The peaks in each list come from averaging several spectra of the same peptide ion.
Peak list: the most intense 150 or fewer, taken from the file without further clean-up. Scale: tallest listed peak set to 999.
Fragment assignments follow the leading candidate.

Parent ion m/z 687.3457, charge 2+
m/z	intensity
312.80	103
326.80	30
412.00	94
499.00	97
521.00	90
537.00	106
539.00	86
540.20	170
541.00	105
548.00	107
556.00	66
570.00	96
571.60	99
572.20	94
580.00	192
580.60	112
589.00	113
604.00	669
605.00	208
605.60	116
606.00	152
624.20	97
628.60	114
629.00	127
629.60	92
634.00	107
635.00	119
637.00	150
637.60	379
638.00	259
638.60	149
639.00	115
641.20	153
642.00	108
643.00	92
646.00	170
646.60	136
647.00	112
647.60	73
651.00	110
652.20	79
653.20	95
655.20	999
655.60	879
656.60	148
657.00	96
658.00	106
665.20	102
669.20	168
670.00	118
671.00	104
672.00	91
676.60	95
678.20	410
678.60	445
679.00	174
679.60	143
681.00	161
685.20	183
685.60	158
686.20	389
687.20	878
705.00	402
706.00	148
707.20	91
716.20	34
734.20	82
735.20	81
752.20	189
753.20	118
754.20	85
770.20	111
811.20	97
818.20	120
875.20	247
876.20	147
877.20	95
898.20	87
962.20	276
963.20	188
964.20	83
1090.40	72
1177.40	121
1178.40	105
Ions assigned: y(6) 604.00, y(7) 705.00, y(8) 818.20, y(9) 875.20, y(10) 962.20, y(11) 1090.40, y(12) 1177.40, y(13)²⁺ 637.60, b(4) 412.00, b(5) 499.00, b(6) 556.00, b(7) 669.20, b(8) 770.20, b(6)-NH3 539.00, b(8)-H2O 752.20, precursor-H2O²⁺ 678.60, y(6) 13C 605.00, y(7) 13C 706.00, y(9) 13C 876.20, y(10) 13C 963.20, y(12) 13C 1178.40
Interpretation: VPSQSGLTPM[+15.9949]GGAR
How sure: secure, 99%
Other candidates: n/a
Formula: C56H96N18O20S | Monoisotopic mass: 1372.6769 Da | Share of listed intensity explained: 30% | Order not fixed by the main ion series: P9-R14

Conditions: Sample organism: Danio rerio. The peptide ions were fragmented by CID. Expect fragment mass errors of up to 0.5 m/z.